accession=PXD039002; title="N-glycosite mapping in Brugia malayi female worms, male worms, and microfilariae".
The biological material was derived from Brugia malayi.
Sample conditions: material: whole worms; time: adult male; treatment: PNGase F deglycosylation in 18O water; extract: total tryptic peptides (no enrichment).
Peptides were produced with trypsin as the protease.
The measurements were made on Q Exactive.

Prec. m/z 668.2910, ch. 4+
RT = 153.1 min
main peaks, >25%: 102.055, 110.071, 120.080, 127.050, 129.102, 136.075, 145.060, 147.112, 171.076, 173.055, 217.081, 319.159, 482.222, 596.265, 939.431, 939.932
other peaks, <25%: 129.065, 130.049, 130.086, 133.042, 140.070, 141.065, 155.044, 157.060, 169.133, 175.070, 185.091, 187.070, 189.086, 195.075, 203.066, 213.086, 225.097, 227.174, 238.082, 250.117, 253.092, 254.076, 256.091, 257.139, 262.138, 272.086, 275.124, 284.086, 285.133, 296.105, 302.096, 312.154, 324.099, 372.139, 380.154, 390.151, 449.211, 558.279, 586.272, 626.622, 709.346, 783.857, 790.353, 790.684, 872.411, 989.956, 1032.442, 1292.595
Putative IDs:
1. DGETDSSTPVDHHFIC[Carbamidomethyl]YLNYGDK	0.99
Modifications: carbamidomethylation on C16
Elemental formula: C115H164N30O42S
Calculated mass: 2669.1340 Da
Precursor error: +0.3 ppm
Backbone bonds with an ion: 14 of 22
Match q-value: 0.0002
From protein: Ubiquitin carboxyl-terminal hydrolase (Bm13846, A0A0H5S0S1)
Location: 154-176
Organism: Brugia malayi
Observed mass: 2669.135 Da
Order not fixed by the main ion series: D1-G2, T4-S7, P9-D11, F14-I15
Peak assignments: 110.07 [immonium H] | 102.06 [immonium E] | 136.08 [immonium Y] | 939.93 [y15++ isotope] | 173.06 [b2+] | 939.43 [y15++] | 120.08 [immonium F] | 145.06 [a2+] | 217.08 [internal-TD] | 319.16 [y3+] | 482.22 [y4+] | 129.10 [y1-H2O+] | 171.08 [internal-ST-H2O] | 147.11 [y1+] | 596.27 [y5+] | 130.09 [y1-NH3+] | 302.10 [b3+] | 790.68 [y20+++ isotope] | 189.09 [internal-ST] | 187.07 [internal-GE] | 296.11 [internal-C[Carbamidomethyl]Y-CO] | 586.27 [internal-PVDHH] | 626.62 [y15+++] | 175.07 [internal-SS] | 709.35 [y6+] | 133.04 [immonium C(cam)] | 262.14 [y2+] | 449.21 [internal-PVDH] | 1032.44 [y8+] | 275.12 [internal-HH] | 872.41 [y7+] | 312.15 [internal-PVD] | 285.13 [internal-HF] | 253.09 [internal-DH] | 225.10 [internal-DH-CO] | 284.09 [b3-H2O+] | 790.35 [y20+++] | 257.14 [internal-HF-CO] | 203.07 [internal-DS] | 157.06 [internal-SS-H2O] | 989.96 [y16++] | 390.15 [internal-DHH] | 783.86 [y12++] | 324.10 [internal-C[Carbamidomethyl]Y] | 1292.60 [y10+] | 155.04 [b2-H2O+]